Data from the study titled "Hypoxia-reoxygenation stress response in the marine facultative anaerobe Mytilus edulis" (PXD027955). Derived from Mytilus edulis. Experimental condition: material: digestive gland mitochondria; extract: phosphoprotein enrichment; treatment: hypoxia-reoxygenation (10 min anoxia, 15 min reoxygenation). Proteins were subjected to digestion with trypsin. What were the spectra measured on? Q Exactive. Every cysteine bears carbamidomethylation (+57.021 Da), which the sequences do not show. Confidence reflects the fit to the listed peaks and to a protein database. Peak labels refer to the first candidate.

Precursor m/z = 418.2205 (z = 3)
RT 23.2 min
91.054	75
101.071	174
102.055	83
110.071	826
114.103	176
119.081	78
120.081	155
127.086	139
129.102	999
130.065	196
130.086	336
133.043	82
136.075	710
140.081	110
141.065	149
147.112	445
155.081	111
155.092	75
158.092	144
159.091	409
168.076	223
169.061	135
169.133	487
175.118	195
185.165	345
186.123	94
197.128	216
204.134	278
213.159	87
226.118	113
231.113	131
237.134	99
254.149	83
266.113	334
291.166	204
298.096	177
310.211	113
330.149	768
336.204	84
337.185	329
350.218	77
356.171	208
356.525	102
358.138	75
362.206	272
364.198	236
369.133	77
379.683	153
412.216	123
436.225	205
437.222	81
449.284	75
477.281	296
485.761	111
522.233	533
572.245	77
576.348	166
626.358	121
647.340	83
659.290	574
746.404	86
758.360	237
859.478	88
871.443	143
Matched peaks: 101.071 is a1, 110.071 is imm(H), 127.086 is internal-GP-CO, 129.102 is y1-H2O, 130.086 is y1-NH3, 133.043 is imm(C(cam)), 147.112 is y1, 155.081 is internal-GP, 158.092 is a2, 168.076 is b2-H2O, 169.061 is b2-NH3, 169.133 is internal-PV-CO, 185.165 is internal-VL-CO, 186.123 is y2-H2O, 197.128 is internal-PV, 204.134 is y2, 213.159 is internal-VL, 237.134 is internal-VH, 254.149 is internal-GPV, 266.113 is b3-NH3, 291.166 is y3, 298.096 is internal-HC, 310.211 is internal-PVL, 330.149 is y6^2+, 350.218 is internal-LVH, 356.525 is y10^3+, 362.206 is y4, 364.198 is b4-H2O, 369.133 is internal-HCA, 379.683 is y7^2+, 412.216 is prec-H2O^3+, 436.225 is y8^2+, 437.222 is b8-H2O^2+, 449.284 is internal-VLVH, 477.281 is b5-H2O, 485.761 is y9^2+, 522.233 is y5, 576.348 is b6-H2O, 659.290 is y6, 758.360 is y7, 871.443 is y8
Proposed sequence: QGPVLVHCASGK
Confidence in the match: almost certain, 99%
Mods: only the fixed ones | Precursor error: +0.2 ppm | Bonds covered: 10 of 11 | From protein: Uncharacterized protein (MEDL_47423, A0A8S3TU63) | Residues: 390-401